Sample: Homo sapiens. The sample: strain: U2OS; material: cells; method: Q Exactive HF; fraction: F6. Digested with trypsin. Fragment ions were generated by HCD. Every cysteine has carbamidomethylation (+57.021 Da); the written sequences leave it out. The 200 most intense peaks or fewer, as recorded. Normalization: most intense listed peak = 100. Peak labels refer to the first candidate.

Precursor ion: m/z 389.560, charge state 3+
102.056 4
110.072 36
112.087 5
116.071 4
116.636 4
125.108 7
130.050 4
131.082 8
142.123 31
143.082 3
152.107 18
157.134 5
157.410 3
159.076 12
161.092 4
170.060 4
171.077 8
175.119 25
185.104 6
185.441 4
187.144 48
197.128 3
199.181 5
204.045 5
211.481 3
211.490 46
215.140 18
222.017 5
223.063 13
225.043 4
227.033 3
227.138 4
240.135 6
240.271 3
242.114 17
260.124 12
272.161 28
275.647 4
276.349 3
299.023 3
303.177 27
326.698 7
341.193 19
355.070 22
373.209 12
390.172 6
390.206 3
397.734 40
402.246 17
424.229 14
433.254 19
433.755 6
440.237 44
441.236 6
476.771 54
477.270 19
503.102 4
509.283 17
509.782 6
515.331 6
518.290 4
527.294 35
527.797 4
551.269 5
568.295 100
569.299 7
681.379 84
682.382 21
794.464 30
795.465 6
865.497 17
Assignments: 175.119: y1 | 303.177: y2 | 440.237: y3 | 568.295: y4 | 681.379: y5 | 341.193: y5^2 | 794.464: y6 | 397.734: y6^2 | 865.497: y7 | 433.254: y7^2 | 476.771: y8^2 | 527.294: y9^2 | 215.140: b2 | 373.209: b4 | 551.269: y4-NH3 | 518.290: y9-H2O^2 | 197.128: b2-H2O | 187.144: a2 | 131.082: internal SA-CO | 159.076: internal SA | 242.114: internal TSA-H2O | 260.124: internal TSA | 272.161: internal SAL | 110.072: immonium H | 112.087: immonium R-NH3 | 433.755: y7^2+i | 441.236: y3+i | 477.270: y8^2+i | 527.797: y9^2+i | 569.299: y4+i | 682.382: y5+i | 795.465: y6+i
Leading candidate: LTSALIQHQR
Match confidence: confident
Molecular formula: C50H87N17O15
Calculated mass: 1165.6568 Da
Intensity explained: 71%
Protein match: Zinc finger protein 529 (ZNF529, Q6P280)
Location: 461-470
Precursor neutral mass: 1165.658 Da